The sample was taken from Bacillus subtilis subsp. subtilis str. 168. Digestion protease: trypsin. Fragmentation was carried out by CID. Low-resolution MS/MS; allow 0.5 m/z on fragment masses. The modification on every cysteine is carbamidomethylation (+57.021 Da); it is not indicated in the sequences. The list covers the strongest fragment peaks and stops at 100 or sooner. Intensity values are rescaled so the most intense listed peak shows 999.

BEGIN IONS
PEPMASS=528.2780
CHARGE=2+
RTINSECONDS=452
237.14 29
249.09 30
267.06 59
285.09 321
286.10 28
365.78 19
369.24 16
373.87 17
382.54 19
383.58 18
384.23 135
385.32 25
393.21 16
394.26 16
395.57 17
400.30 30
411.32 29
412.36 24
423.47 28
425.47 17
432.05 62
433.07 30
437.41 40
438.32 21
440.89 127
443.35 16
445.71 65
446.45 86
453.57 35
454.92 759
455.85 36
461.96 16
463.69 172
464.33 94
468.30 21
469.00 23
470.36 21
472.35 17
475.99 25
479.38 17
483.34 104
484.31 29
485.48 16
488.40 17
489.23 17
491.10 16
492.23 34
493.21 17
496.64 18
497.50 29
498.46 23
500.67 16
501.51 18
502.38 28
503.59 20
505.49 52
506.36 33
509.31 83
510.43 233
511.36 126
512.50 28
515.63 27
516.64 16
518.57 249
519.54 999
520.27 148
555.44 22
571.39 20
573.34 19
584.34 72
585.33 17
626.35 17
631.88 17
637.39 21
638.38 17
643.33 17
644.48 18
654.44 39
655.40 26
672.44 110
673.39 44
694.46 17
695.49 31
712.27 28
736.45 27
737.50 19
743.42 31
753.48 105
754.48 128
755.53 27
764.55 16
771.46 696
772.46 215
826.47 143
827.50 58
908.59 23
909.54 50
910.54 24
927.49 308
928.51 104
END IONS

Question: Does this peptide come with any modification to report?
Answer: No, there is none to report.

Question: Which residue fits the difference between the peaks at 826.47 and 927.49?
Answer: The step is 101.02; threonine (T) has residue mass 101.05 and matches it.

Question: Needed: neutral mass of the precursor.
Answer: The neutral mass is 1054.541 Da, from (m/z − 1.00728) × 2.

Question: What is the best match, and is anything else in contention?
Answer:
1. KTNQTVVHE - secure

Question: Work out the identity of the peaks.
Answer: 285.09 is y2; 384.23 is y3; 483.34 is y4; 584.34 is y5; 826.47 is y7; 927.49 is y8; 464.33 is y8(2+); 672.44 is b6; 771.46 is b7; 908.59 is b8; 454.92 is b8(2+); 909.54 is y8-H2O; 654.44 is b6-H2O; 753.48 is b7-H2O; 754.48 is b7-NH3; 519.54 is parent-H2O(2+); 385.32 is y3+i; 484.31 is y4+i; 585.33 is y5+i; 673.39 is b6+i; 755.53 is b7-NH3+i; 772.46 is b7+i; 827.50 is y7+i; 928.51 is y8+i

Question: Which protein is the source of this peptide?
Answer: Large ribosomal subunit protein uL30 (rpmD, P19947), residues 30 to 38.

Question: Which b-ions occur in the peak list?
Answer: b6, b7 and b8.

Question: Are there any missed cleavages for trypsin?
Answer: The sequence shows 1: after K1.

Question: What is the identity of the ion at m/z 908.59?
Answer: m/z 908.59 is assigned as b8, that is, the first 8 residues (KTNQTVVH), charge 1+.